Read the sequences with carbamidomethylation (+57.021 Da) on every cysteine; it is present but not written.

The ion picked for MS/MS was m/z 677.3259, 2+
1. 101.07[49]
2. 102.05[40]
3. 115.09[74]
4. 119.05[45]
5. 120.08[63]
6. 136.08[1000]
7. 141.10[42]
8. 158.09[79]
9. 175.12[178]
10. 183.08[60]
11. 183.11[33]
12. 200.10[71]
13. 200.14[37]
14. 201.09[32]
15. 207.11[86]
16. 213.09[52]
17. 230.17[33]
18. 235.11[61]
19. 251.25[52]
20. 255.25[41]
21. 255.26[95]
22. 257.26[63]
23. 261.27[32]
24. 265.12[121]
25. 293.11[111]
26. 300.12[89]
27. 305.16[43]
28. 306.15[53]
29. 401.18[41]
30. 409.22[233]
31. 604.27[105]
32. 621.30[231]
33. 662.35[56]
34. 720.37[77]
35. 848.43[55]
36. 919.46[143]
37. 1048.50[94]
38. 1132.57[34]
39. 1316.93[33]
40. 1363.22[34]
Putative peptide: AAYEAQVPDSFR (prob. 0.99)
Molecular formula: C60H88N16O20
Monoisotopic mass: 1352.6361 Da
Bonds covered: 7 of 11
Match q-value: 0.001
Species: Mytilus galloprovincialis
Measured neutral mass: 1352.637 Da
Peak annotations:
1. 101.07[49] immonium Q
2. 102.05[40] immonium E
3. 115.09[74] a2
4. 119.05[45] unassigned
5. 120.08[63] immonium F
6. 136.08[1000] immonium Y
7. 141.10[42] unassigned
8. 158.09[79] y1-NH3
9. 175.12[178] y1
10. 183.08[60] int. EA-H2O
11. 183.11[33] unassigned
12. 200.10[71] int. AQ
13. 200.14[37] unassigned
14. 201.09[32] int. EA
15. 207.11[86] int. AY-CO
16. 213.09[52] int. PD
17. 230.17[33] unassigned
18. 235.11[61] int. AY
19. 251.25[52] unassigned
20. 255.25[41] unassigned
21. 255.26[95] unassigned
22. 257.26[63] unassigned
23. 261.27[32] unassigned
24. 265.12[121] int. YE-CO
25. 293.11[111] int. YE
26. 300.12[89] int. PDS
27. 305.16[43] y2-NH3
28. 306.15[53] b3
29. 401.18[41] unassigned
30. 409.22[233] y3
31. 604.27[105] y5-NH3
32. 621.30[231] y5
33. 662.35[56] unassigned
34. 720.37[77] y6
35. 848.43[55] y7
36. 919.46[143] y8
37. 1048.50[94] y9
38. 1132.57[34] unassigned
39. 1316.93[33] unassigned
40. 1363.22[34] unassigned

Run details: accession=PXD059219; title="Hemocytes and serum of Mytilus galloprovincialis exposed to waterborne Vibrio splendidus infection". In terms of species, the sample is from Mytilus galloprovincialis. The sample: run type: fraction series; material: hemocytes; tmt mix: 5 control and 5 Vibrio splendidus infected pools; fraction: high pH fraction 1. Enzymatic digestion was performed using trypsin. The spectra were recorded on LTQ Orbitrap Elite.